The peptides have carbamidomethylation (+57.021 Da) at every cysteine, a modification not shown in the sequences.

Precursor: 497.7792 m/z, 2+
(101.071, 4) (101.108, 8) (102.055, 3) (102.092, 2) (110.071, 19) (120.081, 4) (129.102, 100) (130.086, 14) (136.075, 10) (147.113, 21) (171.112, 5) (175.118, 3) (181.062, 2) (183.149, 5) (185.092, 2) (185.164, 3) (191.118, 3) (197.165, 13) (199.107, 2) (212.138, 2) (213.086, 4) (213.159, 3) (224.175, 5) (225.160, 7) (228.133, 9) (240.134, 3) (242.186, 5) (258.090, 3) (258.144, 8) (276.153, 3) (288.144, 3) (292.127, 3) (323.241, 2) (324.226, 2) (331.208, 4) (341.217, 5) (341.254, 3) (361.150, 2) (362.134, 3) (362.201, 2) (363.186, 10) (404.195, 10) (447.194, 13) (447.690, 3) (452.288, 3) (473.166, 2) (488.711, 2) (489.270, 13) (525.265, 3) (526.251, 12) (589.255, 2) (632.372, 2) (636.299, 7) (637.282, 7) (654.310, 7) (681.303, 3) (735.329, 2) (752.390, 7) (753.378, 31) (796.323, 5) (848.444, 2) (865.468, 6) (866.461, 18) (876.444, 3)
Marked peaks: 147.113 [y1], 276.153 [y2], 363.186 [y3], 526.251 [y4], 654.310 [y5], 753.378 [y6], 866.461 [y7], 242.186 [b2], 341.254 [b3], 632.372 [b5], 848.444 [b7], 129.102 [y1-H2O], 130.086 [y1-NH3], 258.144 [y2-H2O], 636.299 [y5-H2O], 637.282 [y5-NH3], 224.175 [b2-H2O], 225.160 [b2-NH3], 323.241 [b3-H2O], 324.226 [b3-NH3], 452.288 [b4-NH3], 101.108 [a1], 489.270 [precursor-NH3^2+], 185.164 [internal LV-CO], 213.159 [internal LV], 228.133 [internal VQ], 292.127 [internal QY], 341.217 [internal LVQ], 101.071 [immonium Q], 136.075 [immonium Y]
Top hit: KLVQYSQ[+0.9840]K - 99%
PTMs: deamidation on Q7 | Calculated monoisotopic mass: 993.5495 Da | Bond coverage: 7 of 7 | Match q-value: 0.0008 | Neutral mass: 993.544 Da

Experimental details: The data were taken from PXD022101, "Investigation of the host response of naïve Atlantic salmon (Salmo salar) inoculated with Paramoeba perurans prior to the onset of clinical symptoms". Origin (species): Salmo salar. Cleavage enzyme: trypsin. Instrument and fragmentation method: Q Exactive, HCD.